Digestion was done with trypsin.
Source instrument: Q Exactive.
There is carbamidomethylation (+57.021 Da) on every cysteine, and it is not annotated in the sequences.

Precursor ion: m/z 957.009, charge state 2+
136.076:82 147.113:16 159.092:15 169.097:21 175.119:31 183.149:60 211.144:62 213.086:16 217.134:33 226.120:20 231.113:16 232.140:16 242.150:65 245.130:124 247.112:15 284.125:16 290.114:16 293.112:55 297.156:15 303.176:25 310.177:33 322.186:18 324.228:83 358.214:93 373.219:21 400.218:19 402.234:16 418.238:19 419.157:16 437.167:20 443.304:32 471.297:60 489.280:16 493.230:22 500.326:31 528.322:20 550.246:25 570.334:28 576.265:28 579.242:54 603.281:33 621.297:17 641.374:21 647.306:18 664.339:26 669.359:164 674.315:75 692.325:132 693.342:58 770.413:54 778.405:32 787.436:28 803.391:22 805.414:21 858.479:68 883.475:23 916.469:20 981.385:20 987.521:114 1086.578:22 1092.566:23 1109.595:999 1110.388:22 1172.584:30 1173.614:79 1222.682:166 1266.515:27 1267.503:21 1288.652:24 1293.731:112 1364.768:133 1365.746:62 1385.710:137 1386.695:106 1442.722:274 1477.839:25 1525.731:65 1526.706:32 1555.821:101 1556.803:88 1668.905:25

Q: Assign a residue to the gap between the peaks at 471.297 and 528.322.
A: The distance between the peaks is 57.025, which fits the residue mass of glycine (G), 57.021.

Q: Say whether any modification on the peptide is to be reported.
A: No.

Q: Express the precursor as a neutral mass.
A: Neutral mass: 1912.003 Da; formula: (m/z − 1.00728) × 2.

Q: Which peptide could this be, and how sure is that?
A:
* FPILGPDSVEAAQVATAAR, probability 0.99

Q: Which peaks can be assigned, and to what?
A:
175.119,y1
418.238,y4
489.280,y5
787.436,y8
858.479,y9
987.521,y10
1086.578,y11
1173.614,y12
1288.652,y13
1385.710,y14
693.342,y14++
1442.722,y15
1555.821,y16
778.405,y16++
1668.905,y17
883.475,y18++
245.130,b2
358.214,b3
471.297,b4
528.322,b5
570.334,y6-H2O
770.413,y8-NH3
217.134,a2
443.304,a4
500.326,a5
324.228,int. PIL
400.218,int. QVAT

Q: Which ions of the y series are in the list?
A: y1, y4, y5, y8, y9, y10, y11, y12, y13, y14, y15, y16, y17 and y18.

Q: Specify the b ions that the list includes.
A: b2, b3, b4 and b5.

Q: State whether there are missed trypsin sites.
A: It has none.

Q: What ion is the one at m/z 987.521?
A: The ion y10 gives the peak at m/z 987.521; it corresponds to the last 10 residues (EAAQVATAAR), charge 1+.